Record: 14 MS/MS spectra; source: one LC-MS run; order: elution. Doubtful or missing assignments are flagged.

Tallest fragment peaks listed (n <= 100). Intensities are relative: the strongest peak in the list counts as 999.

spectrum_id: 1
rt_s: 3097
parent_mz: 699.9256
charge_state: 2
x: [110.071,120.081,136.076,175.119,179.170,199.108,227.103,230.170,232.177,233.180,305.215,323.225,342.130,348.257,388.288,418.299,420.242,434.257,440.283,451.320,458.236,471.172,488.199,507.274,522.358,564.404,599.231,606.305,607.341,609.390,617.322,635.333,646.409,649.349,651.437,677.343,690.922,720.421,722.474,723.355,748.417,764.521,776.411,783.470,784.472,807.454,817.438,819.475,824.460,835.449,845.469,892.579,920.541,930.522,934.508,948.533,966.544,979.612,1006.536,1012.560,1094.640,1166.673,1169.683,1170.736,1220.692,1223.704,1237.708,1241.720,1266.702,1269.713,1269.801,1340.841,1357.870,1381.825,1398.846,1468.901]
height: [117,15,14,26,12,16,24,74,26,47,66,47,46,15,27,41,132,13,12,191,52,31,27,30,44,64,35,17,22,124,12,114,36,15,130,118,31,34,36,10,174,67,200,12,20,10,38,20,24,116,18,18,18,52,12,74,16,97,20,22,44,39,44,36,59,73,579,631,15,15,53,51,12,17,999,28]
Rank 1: (tmtpro)-N(deam)SQLSLK(tmtpro), very high
Mods: a TMTpro tag on the N-terminus, deamidation on N1 and a TMTpro tag on K7; Error: -0.6 ppm; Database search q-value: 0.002; Neutral mass: 1397.837 Da
Peaks accounted for:
451.32	y1
564.40	y2
651.44	y3
764.52	y4
892.58	y5
979.61	y6
420.24	b1
507.27	b2
635.33	b3
748.42	b4
835.45	b5
948.53	b6
617.32	b3-H2O
817.44	b5-H2O
930.52	b6-H2O
607.34	a3
720.42	a4
807.45	a5
920.54	a6
690.92	prec-H2O++
1398.85	prec
305.22	cleaved tag

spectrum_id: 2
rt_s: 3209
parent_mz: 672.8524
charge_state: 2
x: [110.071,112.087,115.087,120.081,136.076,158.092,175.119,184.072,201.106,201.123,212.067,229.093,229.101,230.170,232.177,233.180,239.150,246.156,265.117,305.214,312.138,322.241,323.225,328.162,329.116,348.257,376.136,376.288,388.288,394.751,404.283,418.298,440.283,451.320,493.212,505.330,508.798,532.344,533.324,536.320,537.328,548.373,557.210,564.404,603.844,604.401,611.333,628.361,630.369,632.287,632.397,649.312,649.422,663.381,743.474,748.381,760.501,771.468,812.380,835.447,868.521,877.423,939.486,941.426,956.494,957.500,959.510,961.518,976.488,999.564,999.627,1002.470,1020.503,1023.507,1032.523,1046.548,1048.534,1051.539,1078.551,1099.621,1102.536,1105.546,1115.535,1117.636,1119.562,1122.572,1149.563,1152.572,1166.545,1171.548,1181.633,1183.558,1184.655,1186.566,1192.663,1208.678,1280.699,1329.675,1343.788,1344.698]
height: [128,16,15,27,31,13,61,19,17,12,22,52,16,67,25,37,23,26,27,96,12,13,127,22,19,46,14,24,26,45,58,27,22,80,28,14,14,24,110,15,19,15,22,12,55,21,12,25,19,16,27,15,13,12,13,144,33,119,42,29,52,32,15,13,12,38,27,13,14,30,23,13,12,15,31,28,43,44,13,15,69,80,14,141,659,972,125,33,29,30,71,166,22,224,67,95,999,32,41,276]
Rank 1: (tmtpro)-VEVRPMM(ox)Y, low
Neutral mass: 1343.690 Da
Peaks accounted for:
329.12	y2
557.21	y4
812.38	y6
941.43	y7
404.28	b1
533.32	b2
632.40	b3
394.75	b4++
508.80	b6++
265.12	y2-CH4SO
493.21	y4-CH4SO
649.31	y5-CH4SO
748.38	y6-CH4SO
877.42	y7-CH4SO
771.47	b4-NH3
868.52	b5-NH3
999.56	b6-NH3
1099.62	b7-CH4SO
376.29	a1
505.33	a2
604.40	a3
1344.70	prec
112.09	immonium R-NH3
136.08	immonium Y
305.21	cleaved tag

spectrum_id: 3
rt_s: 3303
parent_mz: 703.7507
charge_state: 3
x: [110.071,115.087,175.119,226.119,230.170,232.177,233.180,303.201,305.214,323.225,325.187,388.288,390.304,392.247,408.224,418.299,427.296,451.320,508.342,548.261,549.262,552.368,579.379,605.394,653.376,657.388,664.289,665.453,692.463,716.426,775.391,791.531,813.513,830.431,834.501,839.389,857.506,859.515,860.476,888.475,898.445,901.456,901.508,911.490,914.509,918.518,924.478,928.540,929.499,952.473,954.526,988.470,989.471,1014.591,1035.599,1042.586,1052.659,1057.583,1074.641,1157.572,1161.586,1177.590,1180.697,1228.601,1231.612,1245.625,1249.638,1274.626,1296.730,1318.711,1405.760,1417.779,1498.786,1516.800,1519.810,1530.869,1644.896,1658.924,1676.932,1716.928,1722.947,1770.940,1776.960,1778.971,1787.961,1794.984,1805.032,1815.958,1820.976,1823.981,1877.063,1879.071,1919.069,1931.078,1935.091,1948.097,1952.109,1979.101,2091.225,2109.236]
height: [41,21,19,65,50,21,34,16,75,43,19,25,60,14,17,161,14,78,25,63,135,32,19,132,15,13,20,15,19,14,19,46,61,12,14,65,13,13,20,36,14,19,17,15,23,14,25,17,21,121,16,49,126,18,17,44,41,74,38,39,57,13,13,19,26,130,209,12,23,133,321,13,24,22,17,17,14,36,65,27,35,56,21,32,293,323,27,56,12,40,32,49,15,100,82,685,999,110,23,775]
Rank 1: (tmtpro)-SLK(tmtpro)DEDVLQK(tmtpro) with a sodium ion in place of a proton (+21.982 Da) (unlocalised), low
Neutral mass: 2108.230 Da
Peaks accounted for:
451.32	y1
579.38	y2
692.46	y3
791.53	y4
928.54	y5
1057.58	y6
392.25	b1
1052.66	b4
1318.71	b6
1417.78	b7
1530.87	b8
1658.92	b9
2109.24	prec
305.21	cleaved tag

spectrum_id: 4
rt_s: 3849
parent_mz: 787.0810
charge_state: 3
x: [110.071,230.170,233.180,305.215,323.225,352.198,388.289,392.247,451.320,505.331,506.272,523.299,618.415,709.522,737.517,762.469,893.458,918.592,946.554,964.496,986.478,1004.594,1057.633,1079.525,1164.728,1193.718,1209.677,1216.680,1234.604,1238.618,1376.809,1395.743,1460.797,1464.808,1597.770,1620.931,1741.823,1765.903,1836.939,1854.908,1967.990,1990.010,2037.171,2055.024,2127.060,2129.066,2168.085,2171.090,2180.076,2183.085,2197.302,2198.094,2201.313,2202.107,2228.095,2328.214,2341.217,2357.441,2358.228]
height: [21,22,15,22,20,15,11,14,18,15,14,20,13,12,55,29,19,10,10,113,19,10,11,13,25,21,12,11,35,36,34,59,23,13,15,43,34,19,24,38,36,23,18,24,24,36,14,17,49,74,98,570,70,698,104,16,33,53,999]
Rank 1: no reliable match
Neutral mass: 2358.221 Da

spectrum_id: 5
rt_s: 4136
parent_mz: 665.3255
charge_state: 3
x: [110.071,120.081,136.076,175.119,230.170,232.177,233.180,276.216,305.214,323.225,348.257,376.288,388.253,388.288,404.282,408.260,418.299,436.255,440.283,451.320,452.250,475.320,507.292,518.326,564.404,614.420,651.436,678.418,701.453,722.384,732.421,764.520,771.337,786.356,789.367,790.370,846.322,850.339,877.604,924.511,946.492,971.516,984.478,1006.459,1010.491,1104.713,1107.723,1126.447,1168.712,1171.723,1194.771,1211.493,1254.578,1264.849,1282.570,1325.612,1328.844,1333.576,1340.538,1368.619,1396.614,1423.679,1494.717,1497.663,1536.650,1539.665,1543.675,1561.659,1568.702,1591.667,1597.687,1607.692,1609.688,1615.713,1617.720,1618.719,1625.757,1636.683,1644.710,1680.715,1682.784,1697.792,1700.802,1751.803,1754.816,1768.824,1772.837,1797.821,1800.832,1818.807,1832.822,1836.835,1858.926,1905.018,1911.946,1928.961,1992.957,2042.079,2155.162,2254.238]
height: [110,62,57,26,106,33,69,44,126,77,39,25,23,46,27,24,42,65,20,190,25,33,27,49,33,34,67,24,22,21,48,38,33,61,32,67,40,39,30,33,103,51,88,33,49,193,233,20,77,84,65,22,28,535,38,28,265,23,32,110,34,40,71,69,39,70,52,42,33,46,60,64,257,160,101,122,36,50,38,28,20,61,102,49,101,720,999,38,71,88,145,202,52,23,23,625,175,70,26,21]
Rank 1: (tmtpro)-MAGSAFDFENM(ox)K(tmtpro) with a sodium ion in place of a proton (+21.982 Da) (unlocalised), low
Neutral mass: 1992.955 Da
Peaks accounted for:
451.32	y1
1010.49	y5
436.26	b1
507.29	b2
722.38	b5
984.48	b7
1282.57	b9
1396.61	b10
946.49	y5-CH4SO
1254.58	y7-H2O
1325.61	y8-H2O
1423.68	y10-CH4SO
1494.72	y11-CH4SO
408.26	a1
1368.62	a10
120.08	immonium F
305.21	cleaved tag

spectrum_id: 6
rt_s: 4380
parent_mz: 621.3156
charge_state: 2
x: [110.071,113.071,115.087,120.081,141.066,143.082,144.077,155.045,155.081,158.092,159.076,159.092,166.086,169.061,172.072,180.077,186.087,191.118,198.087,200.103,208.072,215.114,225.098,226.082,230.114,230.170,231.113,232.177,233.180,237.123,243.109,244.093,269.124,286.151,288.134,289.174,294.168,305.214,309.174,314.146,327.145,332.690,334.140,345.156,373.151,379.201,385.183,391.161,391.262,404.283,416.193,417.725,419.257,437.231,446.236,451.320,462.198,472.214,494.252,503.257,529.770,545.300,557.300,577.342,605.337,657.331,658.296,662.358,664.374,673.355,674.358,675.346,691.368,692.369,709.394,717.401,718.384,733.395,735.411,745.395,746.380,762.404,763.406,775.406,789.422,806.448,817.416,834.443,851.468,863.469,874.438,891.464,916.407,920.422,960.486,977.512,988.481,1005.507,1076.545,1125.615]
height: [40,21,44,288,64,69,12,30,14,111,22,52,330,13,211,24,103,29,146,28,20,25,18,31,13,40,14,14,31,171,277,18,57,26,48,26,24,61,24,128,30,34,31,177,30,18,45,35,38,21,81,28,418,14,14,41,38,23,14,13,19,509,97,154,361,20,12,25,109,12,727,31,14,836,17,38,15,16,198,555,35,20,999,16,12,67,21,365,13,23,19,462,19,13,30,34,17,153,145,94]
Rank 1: (tmtpro)-NWSAAGNAF, very high
Mods: a TMTpro tag on the N-terminus; Error: +0.4 ppm; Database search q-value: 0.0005; Neutral mass: 1240.617 Da
Peaks accounted for:
166.09	y1
237.12	y2
419.26	b1
605.34	b2
692.37	b3
763.41	b4
834.44	b5
891.46	b6
1005.51	b7
1076.55	b8
334.14	y3-NH3
391.16	y4-NH3
462.20	y5-NH3
674.36	b3-H2O
675.35	b3-NH3
745.40	b4-H2O
746.38	b4-NH3
817.42	b5-NH3
874.44	b6-NH3
988.48	b7-NH3
391.26	a1
577.34	a2
664.37	a3
735.41	a4
806.45	a5
863.47	a6
977.51	a7
115.09	internal-AA-CO
141.07	internal-SA-H2O
143.08	internal-AA
144.08	internal-GN-CO
158.09	internal-NA-CO
159.08	internal-SA
172.07	internal-GN
186.09	internal-NA
200.10	internal-AAG
230.11	internal-SAA
243.11	internal-AGN
314.15	internal-AAGN
327.15	internal-WSA-H2O
345.16	internal-WSA
416.19	internal-WSAA
120.08	immonium F
159.09	immonium W
305.21	cleaved tag

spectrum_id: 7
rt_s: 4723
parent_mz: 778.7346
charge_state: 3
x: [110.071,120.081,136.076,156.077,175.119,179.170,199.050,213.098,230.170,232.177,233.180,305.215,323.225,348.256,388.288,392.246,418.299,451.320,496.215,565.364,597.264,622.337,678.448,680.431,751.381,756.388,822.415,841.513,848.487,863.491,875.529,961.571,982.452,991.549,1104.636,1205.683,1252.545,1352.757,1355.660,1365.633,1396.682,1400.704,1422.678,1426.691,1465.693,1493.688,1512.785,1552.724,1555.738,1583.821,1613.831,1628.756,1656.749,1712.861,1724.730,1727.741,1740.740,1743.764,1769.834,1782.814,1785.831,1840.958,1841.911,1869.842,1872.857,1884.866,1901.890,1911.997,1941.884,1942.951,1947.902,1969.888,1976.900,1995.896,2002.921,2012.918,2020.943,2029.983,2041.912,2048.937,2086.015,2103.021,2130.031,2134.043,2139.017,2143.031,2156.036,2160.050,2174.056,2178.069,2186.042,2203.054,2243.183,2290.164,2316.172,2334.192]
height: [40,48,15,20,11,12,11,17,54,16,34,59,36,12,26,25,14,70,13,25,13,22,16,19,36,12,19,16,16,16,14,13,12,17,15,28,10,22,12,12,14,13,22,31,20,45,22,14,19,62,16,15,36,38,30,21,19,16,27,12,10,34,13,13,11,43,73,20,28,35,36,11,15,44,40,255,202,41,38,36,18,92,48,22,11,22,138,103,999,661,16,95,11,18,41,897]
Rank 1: no peptide assigned
Neutral mass: 2333.182 Da

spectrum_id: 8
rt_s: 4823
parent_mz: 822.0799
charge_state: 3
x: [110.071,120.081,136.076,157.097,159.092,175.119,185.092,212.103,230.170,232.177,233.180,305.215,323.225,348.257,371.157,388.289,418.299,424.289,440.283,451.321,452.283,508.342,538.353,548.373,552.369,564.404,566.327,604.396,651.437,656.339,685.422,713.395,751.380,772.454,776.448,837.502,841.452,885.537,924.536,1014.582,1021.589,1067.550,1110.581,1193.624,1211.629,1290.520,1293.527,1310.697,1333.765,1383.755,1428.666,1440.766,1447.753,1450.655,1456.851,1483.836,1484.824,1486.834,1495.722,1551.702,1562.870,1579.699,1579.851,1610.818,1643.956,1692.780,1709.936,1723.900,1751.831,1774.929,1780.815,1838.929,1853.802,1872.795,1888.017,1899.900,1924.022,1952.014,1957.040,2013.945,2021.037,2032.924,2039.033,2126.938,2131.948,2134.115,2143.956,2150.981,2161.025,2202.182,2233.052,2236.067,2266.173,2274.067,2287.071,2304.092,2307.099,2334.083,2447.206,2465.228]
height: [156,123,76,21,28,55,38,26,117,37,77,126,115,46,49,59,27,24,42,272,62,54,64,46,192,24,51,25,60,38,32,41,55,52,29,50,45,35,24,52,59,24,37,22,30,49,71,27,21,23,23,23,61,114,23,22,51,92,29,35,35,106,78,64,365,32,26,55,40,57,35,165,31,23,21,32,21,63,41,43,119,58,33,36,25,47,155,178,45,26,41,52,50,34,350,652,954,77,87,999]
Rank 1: (tmtpro)-FNFQQTNEDELSFSK(tmtpro), carrying a sodium ion in place of a proton (+21.982 Da) at an undetermined site, low
Neutral mass: 2463.218 Da
Peaks accounted for:
451.32	y1
538.35	y2
685.42	y3
772.45	y4
885.54	y5
1014.58	y6
1495.72	y10
1751.83	y12
452.28	b1
566.33	b2
713.40	b3
841.45	b4
1450.66	b9
1579.70	b10
1692.78	b11
424.29	a1
1551.70	a10
120.08	immonium F
305.22	cleaved tag

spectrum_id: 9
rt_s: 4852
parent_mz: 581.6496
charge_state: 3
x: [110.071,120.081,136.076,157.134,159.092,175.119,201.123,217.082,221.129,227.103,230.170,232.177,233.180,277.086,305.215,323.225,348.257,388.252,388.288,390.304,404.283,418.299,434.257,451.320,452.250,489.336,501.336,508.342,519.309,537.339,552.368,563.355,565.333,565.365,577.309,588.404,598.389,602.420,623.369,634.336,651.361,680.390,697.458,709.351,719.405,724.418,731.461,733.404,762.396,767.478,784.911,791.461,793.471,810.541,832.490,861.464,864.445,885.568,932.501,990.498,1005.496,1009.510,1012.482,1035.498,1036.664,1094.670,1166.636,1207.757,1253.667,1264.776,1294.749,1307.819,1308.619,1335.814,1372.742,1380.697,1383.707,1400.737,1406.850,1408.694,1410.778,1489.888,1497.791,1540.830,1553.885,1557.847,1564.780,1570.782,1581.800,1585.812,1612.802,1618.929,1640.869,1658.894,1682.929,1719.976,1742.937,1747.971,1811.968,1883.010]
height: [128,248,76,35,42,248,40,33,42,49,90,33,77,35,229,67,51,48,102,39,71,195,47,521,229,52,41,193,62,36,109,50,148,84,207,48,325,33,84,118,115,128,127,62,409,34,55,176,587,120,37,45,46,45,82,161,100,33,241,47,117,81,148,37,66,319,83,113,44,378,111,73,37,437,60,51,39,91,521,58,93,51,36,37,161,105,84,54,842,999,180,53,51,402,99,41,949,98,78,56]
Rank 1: (tmtpro)-LAIEGLQDSFPAR + a sodium ion in place of a proton (+21.982 Da) (site open), low
Neutral mass: 1741.927 Da
Peaks accounted for:
175.12	y1
577.31	y5
1012.48	y9
418.30	b1
489.34	b2
602.42	b3
731.46	b4
1166.64	b8
1253.67	b9
1400.74	b10
1497.79	b11
1308.62	y12-NH3
1383.71	b10-NH3
390.30	a1
1372.74	a10
1742.94	prec
120.08	immonium F
305.22	cleaved tag

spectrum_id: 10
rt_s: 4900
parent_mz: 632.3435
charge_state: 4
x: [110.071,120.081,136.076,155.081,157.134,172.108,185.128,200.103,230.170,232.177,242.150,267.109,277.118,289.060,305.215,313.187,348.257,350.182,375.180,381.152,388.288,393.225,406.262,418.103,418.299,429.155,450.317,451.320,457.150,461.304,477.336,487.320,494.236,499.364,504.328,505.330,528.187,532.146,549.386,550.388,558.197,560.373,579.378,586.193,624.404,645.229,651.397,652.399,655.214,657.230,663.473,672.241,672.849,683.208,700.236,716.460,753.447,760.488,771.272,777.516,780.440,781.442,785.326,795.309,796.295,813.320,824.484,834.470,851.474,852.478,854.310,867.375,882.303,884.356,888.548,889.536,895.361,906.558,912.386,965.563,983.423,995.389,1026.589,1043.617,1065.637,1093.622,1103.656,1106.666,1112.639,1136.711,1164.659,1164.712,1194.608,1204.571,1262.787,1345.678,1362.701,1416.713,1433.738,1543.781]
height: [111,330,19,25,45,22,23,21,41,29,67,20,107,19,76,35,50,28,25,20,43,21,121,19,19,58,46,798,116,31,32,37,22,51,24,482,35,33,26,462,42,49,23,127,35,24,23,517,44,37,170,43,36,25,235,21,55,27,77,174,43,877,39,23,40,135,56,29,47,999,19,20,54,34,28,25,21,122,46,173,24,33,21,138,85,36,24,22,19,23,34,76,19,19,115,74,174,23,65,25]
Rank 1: (tmtpro)-TVFEALQAPAC(triox)HENLVK(tmtpro), high
Mods: a TMTpro tag on the N-terminus, trioxidation on C11 and a TMTpro tag on K17; Error: +0.2 ppm; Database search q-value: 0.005; Neutral mass: 2525.345 Da
Peaks accounted for:
451.32	y1
550.39	y2
663.47	y3
777.52	y4
906.56	y5
1043.62	y6
1194.61	y7
1362.70	y9
1433.74	y10
406.26	b1
505.33	b2
652.40	b3
781.44	b4
852.48	b5
965.56	b6
1093.62	b7
1164.66	b8
760.49	y4-NH3
888.55	y5-H2O
889.54	y5-NH3
1026.59	y6-NH3
1345.68	y9-NH3
672.85	y9-H2O++
1416.71	y10-NH3
1543.78	y11-H2O
487.32	b2-H2O
834.47	b5-H2O
477.34	a2
624.40	a3
753.45	a4
824.48	a5
157.13	internal-AL-CO
172.11	internal-QA-CO
185.13	internal-AL
200.10	internal-QA
242.15	internal-LQ
267.11	internal-HE
277.12	internal-FE
289.06	internal-C(triox)H
313.19	internal-ALQ
381.15	internal-HEN
418.10	internal-C(triox)HE
457.15	internal-PAC(triox)H
494.24	internal-HENL
532.15	internal-C(triox)HEN
586.19	internal-PAC(triox)HE
700.24	internal-PAC(triox)HEN
110.07	immonium H
120.08	immonium F
305.22	cleaved tag

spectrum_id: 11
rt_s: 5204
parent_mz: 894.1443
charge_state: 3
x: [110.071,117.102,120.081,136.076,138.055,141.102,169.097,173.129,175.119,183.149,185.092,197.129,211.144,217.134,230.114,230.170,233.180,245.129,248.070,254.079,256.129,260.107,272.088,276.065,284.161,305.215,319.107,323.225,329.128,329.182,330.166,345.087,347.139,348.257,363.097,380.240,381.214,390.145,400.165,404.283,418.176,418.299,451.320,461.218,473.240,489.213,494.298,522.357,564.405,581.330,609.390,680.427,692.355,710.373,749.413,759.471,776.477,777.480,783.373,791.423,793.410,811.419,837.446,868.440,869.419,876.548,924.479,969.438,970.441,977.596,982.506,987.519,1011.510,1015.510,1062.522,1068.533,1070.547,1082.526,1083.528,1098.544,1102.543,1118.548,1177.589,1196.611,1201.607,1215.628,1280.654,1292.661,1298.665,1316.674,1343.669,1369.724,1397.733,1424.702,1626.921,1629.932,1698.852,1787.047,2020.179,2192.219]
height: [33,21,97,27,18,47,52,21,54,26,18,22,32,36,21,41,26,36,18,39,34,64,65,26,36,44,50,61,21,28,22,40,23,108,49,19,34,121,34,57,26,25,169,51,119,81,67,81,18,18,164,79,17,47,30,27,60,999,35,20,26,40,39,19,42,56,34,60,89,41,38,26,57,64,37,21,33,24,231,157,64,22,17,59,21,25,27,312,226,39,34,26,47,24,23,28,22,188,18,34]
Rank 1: VC(cam)SAAPPSVLSETGFSLTVPASAK(tmtpro), very high
Mods: carbamidomethylation on C2 and a TMTpro tag on K24; Error: -0.1 ppm; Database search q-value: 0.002; Neutral mass: 2679.411 Da
Peaks accounted for:
451.32	y1
522.36	y2
609.39	y3
680.43	y4
777.48	y5
876.55	y6
977.60	y7
2192.22	y19
260.11	b2
347.14	b3
418.18	b4
489.21	b5
869.42	b9
982.51	b10
759.47	y5-H2O
380.24	y5-H2O++
329.13	b3-H2O
400.17	b4-H2O
461.22	a5
230.11	internal-SAA
256.13	internal-PAS
284.16	internal-PSV
319.11	internal-C(cam)SA
330.17	internal-LSE
381.21	internal-PPSV
390.15	internal-C(cam)SAA
494.30	internal-PPSVL
581.33	internal-PPSVLS
120.08	immonium F
305.22	cleaved tag

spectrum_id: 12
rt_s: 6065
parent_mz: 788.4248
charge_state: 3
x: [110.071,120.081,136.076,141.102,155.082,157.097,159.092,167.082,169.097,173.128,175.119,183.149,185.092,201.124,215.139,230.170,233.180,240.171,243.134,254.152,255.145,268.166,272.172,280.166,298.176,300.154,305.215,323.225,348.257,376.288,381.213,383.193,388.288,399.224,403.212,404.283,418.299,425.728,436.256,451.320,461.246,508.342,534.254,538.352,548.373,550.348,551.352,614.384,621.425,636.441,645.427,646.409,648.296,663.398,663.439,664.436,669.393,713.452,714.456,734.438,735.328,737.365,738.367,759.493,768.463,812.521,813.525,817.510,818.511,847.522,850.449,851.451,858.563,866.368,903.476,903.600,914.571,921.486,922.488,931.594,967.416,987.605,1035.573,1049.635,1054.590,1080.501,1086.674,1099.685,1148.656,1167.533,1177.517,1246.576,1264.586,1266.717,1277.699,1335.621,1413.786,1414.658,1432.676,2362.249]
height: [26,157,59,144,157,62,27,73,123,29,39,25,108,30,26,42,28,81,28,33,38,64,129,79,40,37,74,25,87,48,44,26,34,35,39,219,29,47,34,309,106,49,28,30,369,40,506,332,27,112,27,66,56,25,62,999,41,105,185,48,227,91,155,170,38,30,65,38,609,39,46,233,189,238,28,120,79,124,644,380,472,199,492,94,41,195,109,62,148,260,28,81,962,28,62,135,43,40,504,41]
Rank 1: (tmtpro)-VFIPGLPAPSLTMSNMMPR, very high
Mods: a TMTpro tag on the N-terminus; Error: -0.4 ppm; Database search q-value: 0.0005; Neutral mass: 2362.253 Da
Peaks accounted for:
175.12	y1
272.17	y2
403.21	y3
534.25	y4
648.30	y5
735.33	y6
866.37	y7
967.42	y8
1080.50	y9
1167.53	y10
1264.59	y11
1335.62	y12
1432.68	y13
404.28	b1
551.35	b2
664.44	b3
818.51	b5
931.59	b6
1099.69	b8
255.15	y2-NH3
1246.58	y11-H2O
1414.66	y13-H2O
376.29	a1
636.44	a3
903.60	a6
141.10	internal-PA-CO
155.08	internal-PG
157.10	internal-PS-CO
167.08	internal-PS-H2O
169.10	internal-PA
173.13	internal-SL-CO
185.09	internal-PS
201.12	internal-SL
215.14	internal-LT
268.17	internal-IPG
280.17	internal-PSL-H2O
298.18	internal-PSL
399.22	internal-PSLT
436.26	internal-PGLPA
120.08	immonium F
305.22	cleaved tag

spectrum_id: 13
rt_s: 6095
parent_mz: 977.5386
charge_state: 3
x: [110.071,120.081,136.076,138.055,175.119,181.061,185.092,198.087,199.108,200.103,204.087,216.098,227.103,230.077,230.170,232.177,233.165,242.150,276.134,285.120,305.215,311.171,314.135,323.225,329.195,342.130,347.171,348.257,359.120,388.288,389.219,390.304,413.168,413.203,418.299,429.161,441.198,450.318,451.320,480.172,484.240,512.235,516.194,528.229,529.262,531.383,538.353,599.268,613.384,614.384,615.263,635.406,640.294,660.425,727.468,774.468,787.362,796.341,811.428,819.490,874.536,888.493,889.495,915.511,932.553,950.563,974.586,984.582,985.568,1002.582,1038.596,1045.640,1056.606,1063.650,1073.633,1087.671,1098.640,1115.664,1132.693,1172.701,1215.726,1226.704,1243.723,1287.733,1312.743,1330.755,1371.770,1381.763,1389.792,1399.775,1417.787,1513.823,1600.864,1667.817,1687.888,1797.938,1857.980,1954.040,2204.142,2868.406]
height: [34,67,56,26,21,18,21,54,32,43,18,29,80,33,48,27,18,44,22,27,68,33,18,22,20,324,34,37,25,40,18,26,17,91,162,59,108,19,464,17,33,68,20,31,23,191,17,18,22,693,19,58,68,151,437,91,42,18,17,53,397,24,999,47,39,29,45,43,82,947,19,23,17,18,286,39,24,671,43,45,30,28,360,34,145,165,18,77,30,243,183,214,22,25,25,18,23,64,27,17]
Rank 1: (tmtpro)-LIENDLLQSSPEDVAQFLYK(tmtpro), very high
Mods: a TMTpro tag on the N-terminus and a TMTpro tag on K20; Error: +0.2 ppm; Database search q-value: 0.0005; Neutral mass: 2929.594 Da
Peaks accounted for:
451.32	y1
614.38	y2
727.47	y3
874.54	y4
1073.63	y6
1172.70	y7
1287.73	y8
1513.82	y10
1600.86	y11
1687.89	y12
418.30	b1
531.38	b2
660.43	b3
774.47	b4
889.50	b5
1002.58	b6
1115.66	b7
1243.72	b8
1330.76	b9
1417.79	b10
1857.98	b14
2204.14	b17
1056.61	y6-NH3
1797.94	y13-H2O
1098.64	b7-NH3
1226.70	b8-NH3
1312.74	b9-H2O
1399.78	b10-H2O
390.30	a1
974.59	a6
1087.67	a7
1215.73	a8
1389.79	a10
185.09	internal-SP
198.09	internal-QS-H2O
199.11	internal-PE-CO
200.10	internal-AQ
216.10	internal-QS
227.10	internal-PE
230.08	internal-ND
242.15	internal-LQ
276.13	internal-QF
314.14	internal-SPE
342.13	internal-PED
347.17	internal-AQF
359.12	internal-END
389.22	internal-QFL
429.16	internal-SPED
441.20	internal-PEDV
512.24	internal-PEDVA
640.29	internal-PEDVAQ
120.08	immonium F
136.08	immonium Y
305.22	cleaved tag

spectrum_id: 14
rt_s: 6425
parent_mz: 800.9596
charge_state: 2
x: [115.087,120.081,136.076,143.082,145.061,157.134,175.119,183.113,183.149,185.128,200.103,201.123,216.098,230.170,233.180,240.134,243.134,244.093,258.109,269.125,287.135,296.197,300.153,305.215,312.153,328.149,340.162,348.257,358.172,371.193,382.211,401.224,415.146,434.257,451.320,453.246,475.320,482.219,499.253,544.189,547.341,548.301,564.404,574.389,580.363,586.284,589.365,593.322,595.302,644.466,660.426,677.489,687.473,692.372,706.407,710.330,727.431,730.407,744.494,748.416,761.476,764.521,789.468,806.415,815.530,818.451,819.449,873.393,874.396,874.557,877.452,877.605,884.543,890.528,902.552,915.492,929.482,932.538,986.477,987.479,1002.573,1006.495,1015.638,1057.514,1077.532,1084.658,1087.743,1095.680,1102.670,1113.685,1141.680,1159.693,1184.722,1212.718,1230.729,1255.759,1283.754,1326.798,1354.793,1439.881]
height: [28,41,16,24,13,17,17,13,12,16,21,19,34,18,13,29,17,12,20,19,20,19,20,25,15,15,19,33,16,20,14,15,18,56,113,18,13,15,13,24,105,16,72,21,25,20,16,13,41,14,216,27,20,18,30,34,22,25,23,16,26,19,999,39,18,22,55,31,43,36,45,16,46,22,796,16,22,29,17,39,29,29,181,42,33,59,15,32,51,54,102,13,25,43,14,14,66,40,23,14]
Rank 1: (tmtpro)-ELIEIISGAAALD(-h2o), moderate
Neutral mass: 1599.905 Da
Peaks accounted for:
300.15	y3
371.19	y4
499.25	y6
586.28	y7
434.26	b1
547.34	b2
660.43	b3
789.47	b4
902.55	b5
1015.64	b6
1102.67	b7
1159.69	b8
1230.73	b9
884.54	b5-H2O
1084.66	b7-H2O
1141.68	b8-H2O
1212.72	b9-H2O
1283.75	b10-H2O
1354.79	b11-H2O
761.48	a4
874.56	a5
115.09	internal-AA-CO
143.08	internal-AA
145.06	internal-SG
157.13	internal-AL-CO
183.11	internal-IS-H2O
185.13	internal-AL
200.10	internal-GAA
201.12	internal-IS
216.10	internal-SGA
243.13	internal-IE
287.14	internal-SGAA
305.22	cleaved tag

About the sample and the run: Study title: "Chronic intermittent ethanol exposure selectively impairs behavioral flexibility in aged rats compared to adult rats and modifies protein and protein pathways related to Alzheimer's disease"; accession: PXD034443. Species sampled: Rattus norvegicus. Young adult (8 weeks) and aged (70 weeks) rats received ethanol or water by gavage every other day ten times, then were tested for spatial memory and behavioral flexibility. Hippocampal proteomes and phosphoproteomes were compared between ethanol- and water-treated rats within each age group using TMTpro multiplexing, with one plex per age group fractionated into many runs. Protease used: trypsin. Measured on Q Exactive HF.